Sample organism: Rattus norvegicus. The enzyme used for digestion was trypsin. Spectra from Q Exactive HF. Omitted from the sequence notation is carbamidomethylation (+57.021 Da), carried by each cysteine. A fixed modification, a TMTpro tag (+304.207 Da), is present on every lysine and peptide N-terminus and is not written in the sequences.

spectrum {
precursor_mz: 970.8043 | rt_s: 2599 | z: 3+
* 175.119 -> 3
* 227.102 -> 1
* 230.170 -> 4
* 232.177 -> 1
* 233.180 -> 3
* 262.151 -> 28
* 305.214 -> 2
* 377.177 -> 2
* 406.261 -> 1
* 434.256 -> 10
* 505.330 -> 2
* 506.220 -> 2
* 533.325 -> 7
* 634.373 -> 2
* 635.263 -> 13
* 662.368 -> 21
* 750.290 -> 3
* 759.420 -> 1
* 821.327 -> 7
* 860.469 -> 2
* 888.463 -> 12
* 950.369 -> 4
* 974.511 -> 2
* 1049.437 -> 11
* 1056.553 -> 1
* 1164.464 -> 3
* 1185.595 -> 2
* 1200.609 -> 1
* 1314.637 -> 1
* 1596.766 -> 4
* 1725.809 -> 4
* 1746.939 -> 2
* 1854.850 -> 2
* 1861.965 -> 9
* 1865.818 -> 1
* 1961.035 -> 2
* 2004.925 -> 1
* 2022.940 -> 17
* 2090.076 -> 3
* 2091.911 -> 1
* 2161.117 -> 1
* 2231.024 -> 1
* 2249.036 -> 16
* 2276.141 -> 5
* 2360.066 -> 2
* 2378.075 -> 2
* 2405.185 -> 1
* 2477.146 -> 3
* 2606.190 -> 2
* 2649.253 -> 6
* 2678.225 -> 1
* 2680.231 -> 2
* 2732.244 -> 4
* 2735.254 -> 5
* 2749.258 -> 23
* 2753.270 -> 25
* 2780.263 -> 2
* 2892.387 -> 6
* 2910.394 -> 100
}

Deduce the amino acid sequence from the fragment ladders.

Precursor record: m/z 970.8043 | charge 3+ | neutral mass 2909.391 Da.

y ions in order from the C-terminus, measured from water plus a proton (19.018):
y1 175.119: +156.101 = R
y2 262.151: +87.032 = S
y3 377.177: +115.026 = D
y4 506.220: +129.043 = E
y5 635.263: +129.043 = E
y6 750.290: +115.027 = D
y7 821.327: +71.037 = A
y8 950.369: +129.042 = E
y9 1049.437: +99.068 = V
y10 1164.464: +115.027 = D
y11 1596.766: +432.302 = K(+304.21)
y12 1725.809: +129.043 = E
y13 1854.850: +129.041 = E
y15 2022.940: +168.090 = possibly A + P (order not shown)
y17 2249.036: +226.096 = possibly E + P (order not shown)
y18 2378.075: +129.039 = E
y19 2477.146: +99.071 = V
Delta (MH+ - last y): 433.25 = E with the terminal +304.21

b ladder (N-terminus first), start = proton (1.007):
b1 434.256: +433.249 = E with the terminal +304.21
b2 533.325: +99.069 = V
b3 662.368: +129.043 = E
b4 759.420: +97.052 = P
b5 888.463: +129.043 = E
b7 1056.553: +168.090 = possibly A + P (order not shown)
b8 1185.595: +129.042 = E
b9 1314.637: +129.042 = E
b10 1746.939: +432.302 = K(+304.21)
b11 1861.965: +115.026 = D
b12 1961.035: +99.070 = V
b13 2090.076: +129.041 = E
b14 2161.117: +71.041 = A
b15 2276.141: +115.024 = D
b16 2405.185: +129.044 = E
b18 2649.253: +244.068 = possibly D + E (order not shown)
How far from the last b ion to MH+ minus water? 243.13 = possibly R + S (order not shown)

Together the steps give EVEPE<168.090>EEKDVEADEEDSR, with each open stretch written as its mass.

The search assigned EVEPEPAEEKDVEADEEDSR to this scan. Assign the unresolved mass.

168.090 = PA (calculated 168.090)
Whole peptide: calculated 2909.391 Da, measured 2909.391.

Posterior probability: 99%
Ions assigned: {"y(1)": 175.119, "y(2)": 262.151, "y(3)": 377.177, "y(4)": 506.220, "y(5)": 635.263, "y(6)": 750.290, "y(7)": 821.327, "y(8)": 950.369, "y(9)": 1049.437, "y(10)": 1164.464, "y(11)": 1596.766, "y(12)": 1725.809, "y(13)": 1854.850, "y(15)": 2022.940, "y(17)": 2249.036, "y(18)": 2378.075, "y(19)": 2477.146, "b(1)": 434.256, "b(2)": 533.325, "b(3)": 662.368, "b(4)": 759.420, "b(5)": 888.463, "b(7)": 1056.553, "b(8)": 1185.595, "b(9)": 1314.637, "b(10)": 1746.939, "b(11)": 1861.965, "b(12)": 1961.035, "b(13)": 2090.076, "b(14)": 2161.117, "b(15)": 2276.141, "b(16)": 2405.185, "b(18)": 2649.253, "y(15)-H2O": 2004.925, "y(17)-H2O": 2231.024, "y(18)-H2O": 2360.066, "a(1)": 406.261, "a(2)": 505.330, "a(3)": 634.373, "a(5)": 860.469, "parent": 2910.394, "int EP": 227.102, "int PAEEKD": 974.511, "cleaved tag": 305.214}